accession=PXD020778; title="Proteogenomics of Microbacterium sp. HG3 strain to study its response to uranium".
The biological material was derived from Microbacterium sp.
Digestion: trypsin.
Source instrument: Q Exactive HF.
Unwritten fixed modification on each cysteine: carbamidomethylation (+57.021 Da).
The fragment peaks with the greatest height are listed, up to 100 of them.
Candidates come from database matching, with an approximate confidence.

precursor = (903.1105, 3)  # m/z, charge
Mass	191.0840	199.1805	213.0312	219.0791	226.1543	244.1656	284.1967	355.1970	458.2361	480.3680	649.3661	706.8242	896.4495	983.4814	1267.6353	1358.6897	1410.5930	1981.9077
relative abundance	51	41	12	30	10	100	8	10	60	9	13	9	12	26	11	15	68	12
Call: SMSDEAYNRLQDAIISGELRPGER - 60%
Assignments:
191.0840	a2
219.0791	b2
458.2361	y4
649.3661	y12++
896.4495	y8-NH3
983.4814	y9-NH3
1410.5930	b12